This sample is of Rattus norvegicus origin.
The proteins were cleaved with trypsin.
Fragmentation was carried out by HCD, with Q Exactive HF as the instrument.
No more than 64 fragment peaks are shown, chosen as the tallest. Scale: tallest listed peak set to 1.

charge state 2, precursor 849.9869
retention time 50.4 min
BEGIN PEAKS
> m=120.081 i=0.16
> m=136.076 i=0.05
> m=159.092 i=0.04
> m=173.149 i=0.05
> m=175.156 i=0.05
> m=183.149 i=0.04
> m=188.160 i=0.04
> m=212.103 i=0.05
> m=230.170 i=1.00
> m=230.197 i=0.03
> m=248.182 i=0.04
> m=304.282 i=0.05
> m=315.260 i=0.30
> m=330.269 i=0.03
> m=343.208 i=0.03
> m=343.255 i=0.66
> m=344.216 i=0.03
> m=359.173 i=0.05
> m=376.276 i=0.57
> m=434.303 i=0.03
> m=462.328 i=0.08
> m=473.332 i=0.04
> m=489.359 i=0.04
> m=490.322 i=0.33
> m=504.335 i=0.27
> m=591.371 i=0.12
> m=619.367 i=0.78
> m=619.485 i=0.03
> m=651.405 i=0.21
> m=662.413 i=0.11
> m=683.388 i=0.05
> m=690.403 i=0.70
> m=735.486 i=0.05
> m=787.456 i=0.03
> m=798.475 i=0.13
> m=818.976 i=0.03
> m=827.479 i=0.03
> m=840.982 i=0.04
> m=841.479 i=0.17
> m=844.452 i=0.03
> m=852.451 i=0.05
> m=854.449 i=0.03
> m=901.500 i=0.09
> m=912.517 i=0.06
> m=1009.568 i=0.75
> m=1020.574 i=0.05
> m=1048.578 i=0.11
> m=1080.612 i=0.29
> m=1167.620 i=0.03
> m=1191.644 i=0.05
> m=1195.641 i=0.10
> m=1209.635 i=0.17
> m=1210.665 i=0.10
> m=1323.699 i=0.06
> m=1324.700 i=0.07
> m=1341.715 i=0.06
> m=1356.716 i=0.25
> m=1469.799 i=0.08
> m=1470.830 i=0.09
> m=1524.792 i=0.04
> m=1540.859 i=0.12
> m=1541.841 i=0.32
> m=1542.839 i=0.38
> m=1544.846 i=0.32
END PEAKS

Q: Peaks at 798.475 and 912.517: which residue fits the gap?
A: Gap: 114.042 | Match: asparagine (N) | Residue mass: 114.043

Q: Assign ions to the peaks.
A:
120.081  immonium F
212.103  internal PN
230.170  tag ion
315.260  a1
343.255  b1
359.173  internal PNF
376.276  y1
462.328  a2
490.322  b2
504.335  y2
591.371  a3
619.367  b3
651.405  y3
662.413  a4
690.403  b4
787.456  b5
798.475  y4
840.982  prec-H2O++
841.479  prec-NH3++
901.500  b6
912.517  y5
1009.568  y6
1020.574  a7
1048.578  b7
1080.612  y7
1191.644  y8-H2O
1195.641  b8
1323.699  b9
1324.700  b9 iso1
1356.716  y9

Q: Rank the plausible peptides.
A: [+229.1629]-LFEAPNFFQK[+229.1629], probability 0.99